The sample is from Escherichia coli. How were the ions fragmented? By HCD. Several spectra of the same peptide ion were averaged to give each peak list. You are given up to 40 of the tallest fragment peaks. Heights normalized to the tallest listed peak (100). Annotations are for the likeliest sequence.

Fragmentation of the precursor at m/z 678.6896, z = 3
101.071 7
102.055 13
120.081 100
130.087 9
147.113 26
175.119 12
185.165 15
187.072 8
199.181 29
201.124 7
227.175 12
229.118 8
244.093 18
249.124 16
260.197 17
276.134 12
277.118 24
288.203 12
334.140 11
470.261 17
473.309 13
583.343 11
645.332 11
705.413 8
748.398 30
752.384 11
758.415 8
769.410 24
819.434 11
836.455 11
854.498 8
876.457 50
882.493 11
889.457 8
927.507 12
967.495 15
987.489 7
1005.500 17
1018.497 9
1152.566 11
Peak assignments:
  102.06 imm. E
  120.08 imm. F
  130.09 y1-NH3
  147.11 y1
  187.07 internal EG
  199.18 a2
  227.18 b2
  244.09 internal NE
  249.12 internal FE-CO
  260.20 y2
  277.12 internal FE
  334.14 internal FEG
  470.26 b4
  473.31 y4
  583.34 b5
  748.40 y6
  752.38 b7-NH3
  769.41 b7
  819.43 y7
  854.50 a8
  876.46 y8
  882.49 b8
  987.49 y9-H2O
  1005.50 y9
  1152.57 y10
Matches:
- IINELEGIFEGAGW[Dioxidation]NVIK, 99%
Matched intensity: 76%
Backbone bonds with an ion: 12 of 17
From protein: Pyruvate dehydrogenase E1 component (aceE, P0AFG8)
Residues the ladder does not order: N3-E4, E6-G7, G13-W14, N15-V16